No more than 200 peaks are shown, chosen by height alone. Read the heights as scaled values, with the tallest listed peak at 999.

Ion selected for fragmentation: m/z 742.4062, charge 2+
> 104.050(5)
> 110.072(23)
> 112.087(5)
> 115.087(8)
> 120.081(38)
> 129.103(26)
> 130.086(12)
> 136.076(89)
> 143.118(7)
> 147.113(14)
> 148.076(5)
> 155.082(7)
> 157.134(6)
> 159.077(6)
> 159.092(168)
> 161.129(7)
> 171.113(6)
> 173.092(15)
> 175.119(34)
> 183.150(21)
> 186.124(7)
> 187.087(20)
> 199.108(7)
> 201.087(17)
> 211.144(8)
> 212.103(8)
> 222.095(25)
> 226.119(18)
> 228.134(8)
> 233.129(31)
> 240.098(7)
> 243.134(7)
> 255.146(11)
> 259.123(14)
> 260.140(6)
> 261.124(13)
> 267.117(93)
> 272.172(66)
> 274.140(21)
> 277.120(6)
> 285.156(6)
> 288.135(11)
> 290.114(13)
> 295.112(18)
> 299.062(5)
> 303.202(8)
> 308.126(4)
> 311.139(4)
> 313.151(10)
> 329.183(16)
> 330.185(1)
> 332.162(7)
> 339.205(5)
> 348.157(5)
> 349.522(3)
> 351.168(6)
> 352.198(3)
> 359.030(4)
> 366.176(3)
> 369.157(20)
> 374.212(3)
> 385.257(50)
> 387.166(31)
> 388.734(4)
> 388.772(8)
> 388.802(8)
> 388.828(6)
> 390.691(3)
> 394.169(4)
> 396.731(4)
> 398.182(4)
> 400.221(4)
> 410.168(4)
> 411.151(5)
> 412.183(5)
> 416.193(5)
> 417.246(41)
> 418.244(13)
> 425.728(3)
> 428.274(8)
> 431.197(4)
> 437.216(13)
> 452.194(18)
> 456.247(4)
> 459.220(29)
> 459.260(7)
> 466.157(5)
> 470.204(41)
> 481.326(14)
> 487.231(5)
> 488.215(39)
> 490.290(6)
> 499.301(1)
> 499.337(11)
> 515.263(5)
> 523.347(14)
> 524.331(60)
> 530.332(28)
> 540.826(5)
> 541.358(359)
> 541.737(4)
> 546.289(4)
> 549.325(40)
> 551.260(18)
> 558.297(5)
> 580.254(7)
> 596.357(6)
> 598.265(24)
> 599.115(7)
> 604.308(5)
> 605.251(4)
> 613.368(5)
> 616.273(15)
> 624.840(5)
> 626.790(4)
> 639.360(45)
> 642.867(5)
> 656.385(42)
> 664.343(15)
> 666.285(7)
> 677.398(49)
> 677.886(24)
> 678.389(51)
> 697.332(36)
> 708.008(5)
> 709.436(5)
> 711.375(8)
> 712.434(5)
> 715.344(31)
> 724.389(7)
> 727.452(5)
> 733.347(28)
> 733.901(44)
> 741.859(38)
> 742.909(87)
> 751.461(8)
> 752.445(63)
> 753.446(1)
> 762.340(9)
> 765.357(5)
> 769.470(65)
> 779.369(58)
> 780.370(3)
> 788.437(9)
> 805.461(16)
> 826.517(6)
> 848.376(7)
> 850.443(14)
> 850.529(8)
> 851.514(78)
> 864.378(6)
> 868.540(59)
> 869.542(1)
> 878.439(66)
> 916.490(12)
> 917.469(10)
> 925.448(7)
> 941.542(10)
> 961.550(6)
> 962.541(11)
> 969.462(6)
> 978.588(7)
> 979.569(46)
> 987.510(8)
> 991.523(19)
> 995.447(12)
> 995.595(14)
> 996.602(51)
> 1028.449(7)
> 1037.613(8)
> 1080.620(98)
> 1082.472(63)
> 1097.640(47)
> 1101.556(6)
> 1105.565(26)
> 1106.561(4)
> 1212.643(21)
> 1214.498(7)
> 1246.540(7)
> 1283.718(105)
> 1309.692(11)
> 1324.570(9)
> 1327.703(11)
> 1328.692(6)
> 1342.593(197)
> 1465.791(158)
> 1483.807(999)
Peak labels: 175.119 y1; 272.172 y2; 428.274 y3; 541.358 y4; 656.385 y5; 769.470 y6; 868.540 y7; 996.602 y8; 1097.640 y9; 549.325 y9(2+); 1283.718 y10; 677.886 y11(2+); 201.087 b2; 387.166 b3; 488.215 b4; 616.273 b5; 715.344 b6; 1212.643 b10; 1309.692 b11; 255.146 y2-17; 523.347 y4-18; 524.331 y4-17; 639.360 y5-17; 751.461 y6-18; 752.445 y6-17; 850.529 y7-18; 851.514 y7-17; 978.588 y8-18; 979.569 y8-17; 490.290 y8-17(2+); 1080.620 y9-17; 369.157 b3-18; 470.204 b4-18; 598.265 b5-18; 697.332 b6-18; 925.448 b8-18; 173.092 a2; 1483.807 precursor; 228.134 internal-QV; 260.140 internal-WT-28; 288.135 internal-WT; 329.183 internal-TQV; 398.182 internal-WTQ-18; 416.193 internal-WTQ; 456.247 internal-QVID; 487.231 internal-AWTQ; 515.263 internal-WTQV; 112.087 Imm-R-17; 159.092 Imm-W; 330.185 internal-TQV 13C; 753.446 y6-17 13C; 869.542 y7 13C
Sequence: EAWTQVIDLRPR (confidence 0.99)
Formula: C66H106N20O19 | Error: +2.4 ppm | Cleavages seen: 11 of 11 | Measured neutral mass: 1482.798 Da
Looks chimeric with: MYYSGAPLPYSFDEADDRK (3+), giving 147.113 y1; 295.112 b2; 418.244 y3; 604.308 y5; 733.347 y6; 848.376 y7; 995.447 y8; 1082.472 y9; 1342.593 y11

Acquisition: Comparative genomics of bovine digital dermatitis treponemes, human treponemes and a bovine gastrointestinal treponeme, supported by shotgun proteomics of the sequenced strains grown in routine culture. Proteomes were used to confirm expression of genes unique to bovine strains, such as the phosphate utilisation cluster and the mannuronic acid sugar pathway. Experimental condition: organism: Treponema phagedenis; material: cell pellet. The digestion used trypsin. Data acquired on Q Exactive.